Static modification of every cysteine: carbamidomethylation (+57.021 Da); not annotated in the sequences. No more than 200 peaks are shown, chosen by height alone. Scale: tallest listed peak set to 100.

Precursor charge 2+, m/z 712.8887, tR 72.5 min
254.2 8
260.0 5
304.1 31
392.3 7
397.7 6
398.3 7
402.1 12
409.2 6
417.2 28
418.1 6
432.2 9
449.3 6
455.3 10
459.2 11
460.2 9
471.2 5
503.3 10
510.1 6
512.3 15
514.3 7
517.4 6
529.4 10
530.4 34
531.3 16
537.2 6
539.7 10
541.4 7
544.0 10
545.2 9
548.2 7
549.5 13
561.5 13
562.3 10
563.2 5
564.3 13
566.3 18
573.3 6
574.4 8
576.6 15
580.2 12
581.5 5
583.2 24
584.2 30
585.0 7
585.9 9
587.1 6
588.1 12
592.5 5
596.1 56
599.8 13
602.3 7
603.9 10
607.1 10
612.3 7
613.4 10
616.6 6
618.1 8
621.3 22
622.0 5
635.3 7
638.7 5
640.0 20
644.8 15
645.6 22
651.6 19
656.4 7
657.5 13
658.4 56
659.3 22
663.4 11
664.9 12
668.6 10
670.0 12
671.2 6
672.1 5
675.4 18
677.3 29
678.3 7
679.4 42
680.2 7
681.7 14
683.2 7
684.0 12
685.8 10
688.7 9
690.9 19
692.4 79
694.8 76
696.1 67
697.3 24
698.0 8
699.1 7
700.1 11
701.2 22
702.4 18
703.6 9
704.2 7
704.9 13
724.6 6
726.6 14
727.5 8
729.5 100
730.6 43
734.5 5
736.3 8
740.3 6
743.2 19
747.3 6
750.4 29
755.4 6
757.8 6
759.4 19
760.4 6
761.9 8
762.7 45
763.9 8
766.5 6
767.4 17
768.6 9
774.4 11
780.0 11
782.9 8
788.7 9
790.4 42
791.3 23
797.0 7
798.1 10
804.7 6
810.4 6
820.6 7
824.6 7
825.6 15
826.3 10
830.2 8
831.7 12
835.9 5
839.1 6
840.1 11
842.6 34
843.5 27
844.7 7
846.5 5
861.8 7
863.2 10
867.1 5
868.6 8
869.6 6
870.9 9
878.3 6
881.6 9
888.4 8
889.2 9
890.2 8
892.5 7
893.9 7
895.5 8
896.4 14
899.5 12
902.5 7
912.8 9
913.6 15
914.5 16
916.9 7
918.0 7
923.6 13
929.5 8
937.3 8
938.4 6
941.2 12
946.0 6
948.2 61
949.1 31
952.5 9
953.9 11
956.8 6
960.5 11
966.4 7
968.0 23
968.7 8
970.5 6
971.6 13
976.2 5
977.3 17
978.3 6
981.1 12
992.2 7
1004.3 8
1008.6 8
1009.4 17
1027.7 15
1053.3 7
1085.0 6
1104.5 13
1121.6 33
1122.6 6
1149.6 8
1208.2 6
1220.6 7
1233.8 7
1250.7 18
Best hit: AYYNALAQLIER
Confidence in the match: very strong, 99%
Monoisotopic mass: 1423.7460 Da | Precursor mass error: +11.8 ppm | Matched intensity: 23% | Backbone bonds with an ion: 10 of 11 | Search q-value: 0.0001 | Residues whose order the peaks leave open: A1-Y2
Matched peaks:
y2	304.1
y3	417.2
y3 13C	418.1
b4	512.3
y4	530.4
y4 13C	531.3
b5-17	566.3
b5	583.2
y10^2	596.1
y5	658.4
y5 13C	659.3
y6	729.5
y6 13C	730.6
b7	767.4
b7 13C	768.6
y7-18	824.6
y7	842.6
b8-17	878.3
b8 or y8-18	895.5
y8	913.6
y9	1027.7
b10-17	1104.5
b10	1121.6
b10 13C	1122.6
b11	1250.7

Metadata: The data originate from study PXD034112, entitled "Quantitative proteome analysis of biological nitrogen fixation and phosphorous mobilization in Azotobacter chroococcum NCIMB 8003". Proteins were proteolysed with trypsin. Run on Orbitrap Fusion, fragmented with CID. Fragment masses are of low resolution, good to about 0.5 m/z.